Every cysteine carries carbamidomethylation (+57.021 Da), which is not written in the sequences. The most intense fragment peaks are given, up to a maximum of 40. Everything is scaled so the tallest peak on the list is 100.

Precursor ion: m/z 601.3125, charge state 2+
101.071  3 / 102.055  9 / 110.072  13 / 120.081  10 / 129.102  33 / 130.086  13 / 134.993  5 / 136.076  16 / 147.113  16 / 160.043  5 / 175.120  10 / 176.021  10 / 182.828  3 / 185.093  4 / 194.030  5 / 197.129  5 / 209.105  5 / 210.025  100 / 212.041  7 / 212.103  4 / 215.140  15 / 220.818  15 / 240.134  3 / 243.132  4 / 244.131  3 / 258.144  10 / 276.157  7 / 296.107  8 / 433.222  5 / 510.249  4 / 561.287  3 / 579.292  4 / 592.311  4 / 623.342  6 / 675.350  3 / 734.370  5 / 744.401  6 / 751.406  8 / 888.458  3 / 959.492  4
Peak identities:
101.07	immonium Q
102.06	a(1)
110.07	immonium H
120.08	immonium F
129.10	y(1)-H2O
130.09	y(1)-NH3
147.11	y(1)
215.14	a(2)
243.13	b(2)
258.14	y(2)-H2O
276.16	y(2)
433.22	b(4)-H2O
510.25	y(4)
561.29	b(5)-H2O
579.29	b(5)
592.31	p-H2O 2+
623.34	y(5)
675.35	b(6)-NH3
734.37	y(6)-NH3
751.41	y(6)
888.46	y(7)
959.49	y(8)
Ranking:
1. ELAHQLSFEK | almost certain
Molecular formula: C54H84N14O17; Precursor mass error: -2.9 ppm; Precursor neutral mass: 1200.610 Da; Stretches of unproven order: E1-L2, S7-F8

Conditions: Digestion protease: trypsin. The mass spectrometer was Orbitrap Fusion. The peak lists were processed by MaxQuant, which moves fragments of known charge to their 1+ m/z.